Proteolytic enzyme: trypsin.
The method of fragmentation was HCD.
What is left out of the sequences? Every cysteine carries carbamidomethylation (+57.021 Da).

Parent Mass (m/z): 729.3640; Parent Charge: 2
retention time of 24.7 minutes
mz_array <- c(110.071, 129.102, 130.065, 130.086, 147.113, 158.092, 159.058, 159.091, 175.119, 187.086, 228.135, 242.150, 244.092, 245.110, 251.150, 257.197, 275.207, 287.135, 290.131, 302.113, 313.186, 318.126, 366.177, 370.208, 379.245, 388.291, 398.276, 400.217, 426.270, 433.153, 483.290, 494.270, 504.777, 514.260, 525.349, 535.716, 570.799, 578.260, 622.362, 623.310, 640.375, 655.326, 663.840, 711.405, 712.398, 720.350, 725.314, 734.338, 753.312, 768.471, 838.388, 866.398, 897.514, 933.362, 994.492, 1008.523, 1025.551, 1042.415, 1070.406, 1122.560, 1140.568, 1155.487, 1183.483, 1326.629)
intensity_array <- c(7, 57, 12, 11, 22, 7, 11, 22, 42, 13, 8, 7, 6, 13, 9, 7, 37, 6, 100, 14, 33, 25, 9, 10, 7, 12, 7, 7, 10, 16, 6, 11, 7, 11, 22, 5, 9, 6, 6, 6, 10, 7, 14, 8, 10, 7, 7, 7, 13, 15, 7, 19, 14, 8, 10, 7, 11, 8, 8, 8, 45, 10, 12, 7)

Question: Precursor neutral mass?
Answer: A neutral mass of 1456.713 Da follows from (m/z − 1.00728) × 2.

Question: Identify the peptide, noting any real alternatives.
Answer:
  MWDQEKDHLKK (prob. 0.99)

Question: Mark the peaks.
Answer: y(1) at 147.113; y(2) at 275.207; y(3) at 388.291; y(4) at 525.349; y(5) at 640.375; y(6) at 768.471; y(7) at 897.514; y(9)++ at 570.799; y(10)++ at 663.840; b(2) at 318.126; b(3) at 433.153; b(8)++ at 535.716; y(1)-H2O at 129.102; y(1)-NH3 at 130.086; y(2)-H2O at 257.197; y(5)-H2O at 622.362; y(8)-NH3++ at 504.777; y(10)-NH3++ at 655.326; a(2) at 290.131; p-H2O++ at 720.350; int. DQ at 244.092; int. HL at 251.150; int. WD at 302.113; int. DHL at 366.177; int. HLK at 379.245; int. KDHL at 494.270; imm H at 110.071; imm W at 159.091

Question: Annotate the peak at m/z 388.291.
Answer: Ion y(3) is the peak at m/z 388.291: the last 3 residues (LKK), charge 1+.

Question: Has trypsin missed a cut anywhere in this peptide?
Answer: missed=2; after K6 and K10.